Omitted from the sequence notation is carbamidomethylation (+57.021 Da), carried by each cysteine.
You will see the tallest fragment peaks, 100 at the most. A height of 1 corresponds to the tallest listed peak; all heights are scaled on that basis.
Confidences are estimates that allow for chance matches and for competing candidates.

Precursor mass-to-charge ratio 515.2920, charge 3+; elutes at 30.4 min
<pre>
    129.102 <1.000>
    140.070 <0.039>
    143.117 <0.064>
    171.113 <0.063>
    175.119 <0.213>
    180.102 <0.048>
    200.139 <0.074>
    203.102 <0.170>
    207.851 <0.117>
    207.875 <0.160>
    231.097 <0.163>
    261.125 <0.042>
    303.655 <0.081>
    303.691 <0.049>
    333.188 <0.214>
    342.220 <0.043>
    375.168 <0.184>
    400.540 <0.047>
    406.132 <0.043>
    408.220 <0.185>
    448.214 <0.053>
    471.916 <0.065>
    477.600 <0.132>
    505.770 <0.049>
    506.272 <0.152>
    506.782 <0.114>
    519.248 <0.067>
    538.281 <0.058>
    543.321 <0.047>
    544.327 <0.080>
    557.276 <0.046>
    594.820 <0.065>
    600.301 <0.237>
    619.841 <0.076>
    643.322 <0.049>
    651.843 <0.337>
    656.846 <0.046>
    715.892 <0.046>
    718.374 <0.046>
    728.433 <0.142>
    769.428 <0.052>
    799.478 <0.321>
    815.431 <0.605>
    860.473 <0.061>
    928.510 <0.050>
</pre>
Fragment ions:
y8: 815.431
y12++: 651.843
y3: 333.188
y1: 175.119
y8++: 408.220
internal NLM[Oxidation]: 375.168
y12-CH4SO++: 619.841
y5: 519.248
y11++: 594.820
y10++: 538.281
y4: 448.214
y9: 928.510
y12-NH3++: 643.322
y13++: 715.892
y7: 718.374
Suggested sequence: IKNLM[Oxidation]IPAKADGTR
ID confidence: confident
Not ruled out: n/a
Modifications: oxidation on M5; Chemical formula: C66H118N20O20S; Calculated mass: 1542.8552 Da; Precursor error: -0.7 ppm; Intensity explained: 38%; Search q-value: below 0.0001; Order taken from the database: A8-K9, G12-T13

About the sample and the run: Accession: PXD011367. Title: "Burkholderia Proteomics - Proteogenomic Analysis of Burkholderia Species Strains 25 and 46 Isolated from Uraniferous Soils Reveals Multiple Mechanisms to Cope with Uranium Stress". Source species: Burkholderia sp. H5.7(2011). Sample conditions: strain: SRS-46; genome: SAMN08567954; material: cells; treatment: untreated (no uranium); dose: 0 µM uranium; time: 1 day; medium: 4 M medium with 0.04% yeast extract. Digested with trypsin. The peptides were measured on Q Exactive.